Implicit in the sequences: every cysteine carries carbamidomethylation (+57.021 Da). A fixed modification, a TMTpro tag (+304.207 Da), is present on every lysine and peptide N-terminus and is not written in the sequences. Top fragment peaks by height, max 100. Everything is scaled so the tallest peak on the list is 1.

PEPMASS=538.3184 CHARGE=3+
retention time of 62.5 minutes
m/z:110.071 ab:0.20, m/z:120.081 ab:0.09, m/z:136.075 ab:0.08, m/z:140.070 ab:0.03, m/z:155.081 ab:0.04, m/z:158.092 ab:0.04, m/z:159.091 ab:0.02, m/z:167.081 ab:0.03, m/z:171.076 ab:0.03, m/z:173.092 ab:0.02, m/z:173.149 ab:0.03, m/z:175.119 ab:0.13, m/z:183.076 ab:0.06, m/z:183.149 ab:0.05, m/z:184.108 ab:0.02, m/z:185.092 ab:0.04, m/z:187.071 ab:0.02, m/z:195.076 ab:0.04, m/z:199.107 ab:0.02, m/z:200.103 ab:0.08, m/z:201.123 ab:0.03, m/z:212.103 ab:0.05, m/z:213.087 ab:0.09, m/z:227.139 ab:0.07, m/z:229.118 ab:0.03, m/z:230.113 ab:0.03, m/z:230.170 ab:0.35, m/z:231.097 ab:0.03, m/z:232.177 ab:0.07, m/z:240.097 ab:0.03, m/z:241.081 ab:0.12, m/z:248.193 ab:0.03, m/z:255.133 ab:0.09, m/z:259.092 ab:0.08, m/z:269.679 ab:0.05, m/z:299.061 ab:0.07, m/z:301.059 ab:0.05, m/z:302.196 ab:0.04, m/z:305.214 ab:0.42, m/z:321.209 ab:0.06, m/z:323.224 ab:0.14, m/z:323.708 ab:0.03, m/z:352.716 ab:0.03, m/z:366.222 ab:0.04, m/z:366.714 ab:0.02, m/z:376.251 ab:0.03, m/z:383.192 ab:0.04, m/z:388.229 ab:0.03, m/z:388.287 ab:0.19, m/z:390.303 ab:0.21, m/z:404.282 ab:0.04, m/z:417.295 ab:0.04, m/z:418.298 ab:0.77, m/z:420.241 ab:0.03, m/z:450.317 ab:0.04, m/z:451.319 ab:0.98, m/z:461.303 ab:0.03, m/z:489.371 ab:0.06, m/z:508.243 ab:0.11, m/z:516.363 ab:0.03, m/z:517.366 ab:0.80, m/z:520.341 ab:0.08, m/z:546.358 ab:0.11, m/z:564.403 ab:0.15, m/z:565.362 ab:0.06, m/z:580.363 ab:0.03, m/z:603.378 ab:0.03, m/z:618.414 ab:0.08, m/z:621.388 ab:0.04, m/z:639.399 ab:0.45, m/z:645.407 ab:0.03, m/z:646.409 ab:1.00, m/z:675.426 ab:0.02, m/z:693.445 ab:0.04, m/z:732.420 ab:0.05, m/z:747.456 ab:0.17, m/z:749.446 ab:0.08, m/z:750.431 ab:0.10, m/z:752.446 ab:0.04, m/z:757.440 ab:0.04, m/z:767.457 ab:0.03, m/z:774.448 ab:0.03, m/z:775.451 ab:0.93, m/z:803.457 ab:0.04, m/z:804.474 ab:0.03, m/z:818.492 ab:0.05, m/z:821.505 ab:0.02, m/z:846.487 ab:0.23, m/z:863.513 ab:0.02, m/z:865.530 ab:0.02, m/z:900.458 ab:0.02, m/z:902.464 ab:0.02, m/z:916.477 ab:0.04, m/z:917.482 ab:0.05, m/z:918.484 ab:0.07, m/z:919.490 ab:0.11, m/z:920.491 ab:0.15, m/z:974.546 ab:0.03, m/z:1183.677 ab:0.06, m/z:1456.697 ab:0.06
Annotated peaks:
200.10 internal-AQ
201.12 internal-VE-CO
212.10 internal-QT-H2O
229.12 internal-VE
230.11 internal-QT
231.10 internal-EE-CO
241.08 internal-EE-H2O
259.09 internal-EE
269.68 y2++
305.21 intact tag
390.30 a1
418.30 b1
451.32 y1
489.37 a2
517.37 b2
520.34 y2-H2O
618.41 a3
621.39 y3-H2O
639.40 y3
646.41 b3
747.46 a4
749.45 y4-H2O
750.43 y4-NH3
757.44 b4-H2O
767.46 y4
775.45 b4
818.49 a5
846.49 b5
974.55 b6
Hits:
- LVEEAQTSK | 0.99
Chemical formula: C58[13C]14H123N13[15N]4O23 | Calculated mass: 1611.9329 Da | Precursor mass error: +0.3 ppm | Share of listed intensity explained: 63% | Bond coverage: 8 of 8 | Source protein: Copper-transporting ATPase 1 (Atp7a, Q64430) | Position in protein: 910-918 | Species: Mus musculus

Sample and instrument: The biological material was derived from Mus musculus. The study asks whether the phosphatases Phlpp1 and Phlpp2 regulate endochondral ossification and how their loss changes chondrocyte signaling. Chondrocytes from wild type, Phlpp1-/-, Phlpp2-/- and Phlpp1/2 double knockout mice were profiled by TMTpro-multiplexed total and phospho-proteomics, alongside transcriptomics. Sample conditions: material: chondrocytes; extract: total protein (unenriched); fraction: 01. For digestion, trypsin was used. Measured on Orbitrap Fusion Lumos.